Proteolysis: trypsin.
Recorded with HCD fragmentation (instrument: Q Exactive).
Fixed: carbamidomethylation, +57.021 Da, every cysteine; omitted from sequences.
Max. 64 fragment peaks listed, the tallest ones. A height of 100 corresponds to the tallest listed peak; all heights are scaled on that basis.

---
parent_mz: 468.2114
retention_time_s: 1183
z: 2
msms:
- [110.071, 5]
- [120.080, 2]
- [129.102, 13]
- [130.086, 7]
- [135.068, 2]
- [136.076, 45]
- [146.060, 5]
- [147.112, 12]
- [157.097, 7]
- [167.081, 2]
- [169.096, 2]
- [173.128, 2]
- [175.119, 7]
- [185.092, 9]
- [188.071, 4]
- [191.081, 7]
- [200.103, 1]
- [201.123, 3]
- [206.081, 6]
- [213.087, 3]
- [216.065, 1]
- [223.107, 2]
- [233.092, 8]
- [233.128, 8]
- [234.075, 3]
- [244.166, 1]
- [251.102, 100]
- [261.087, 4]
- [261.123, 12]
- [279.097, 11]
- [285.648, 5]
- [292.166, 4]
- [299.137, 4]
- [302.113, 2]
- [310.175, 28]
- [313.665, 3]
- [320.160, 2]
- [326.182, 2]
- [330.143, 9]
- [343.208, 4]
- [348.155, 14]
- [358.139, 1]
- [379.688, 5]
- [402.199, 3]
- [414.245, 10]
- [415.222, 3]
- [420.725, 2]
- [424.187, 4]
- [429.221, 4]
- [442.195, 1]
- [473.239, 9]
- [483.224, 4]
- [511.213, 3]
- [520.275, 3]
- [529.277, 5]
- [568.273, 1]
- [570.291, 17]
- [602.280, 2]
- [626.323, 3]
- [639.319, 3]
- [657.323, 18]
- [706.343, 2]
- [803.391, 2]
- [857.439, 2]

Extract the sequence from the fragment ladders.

A neutral mass of 934.408 Da follows from the precursor at m/z 468.2114 with charge 2+.

y series from the C-terminal end, starting value H2O + H+ (19.018):
y1 147.112: +128.094 = K
y2 310.175: +163.063 = Y
y3 473.239: +163.064 = Y
y4 570.291: +97.052 = P
y5 657.323: +87.032 = S
Difference between MH+ and the last y ion: 278.09 = a gap (could be D + Y, or F + M, or M + M(+15.99), in either order)

Combined: [278.09 Da]SPYYK. These steps give only the mass of each gap.

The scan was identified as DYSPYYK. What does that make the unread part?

278.09 = DY (calculated 278.090)
The whole peptide comes to 934.407 Da, against 934.408 measured.

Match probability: 99%
Fragment annotation:
129.102,y1-H2O
130.086,y1-NH3
136.076,Imm-Y
147.112,y1
157.097,int. SP-CO
167.081,int. SP-H2O
185.092,int. SP
233.128,int. PY-CO
251.102,a2
261.087,b2-H2O
261.123,int. PY
279.097,b2
285.648,y4 2+
292.166,y2-H2O
310.175,y2
320.160,y5-H2O 2+
330.143,int. YSP-H2O
348.155,int. YSP
424.187,int. PYY
473.239,y3
570.291,y4
657.323,y5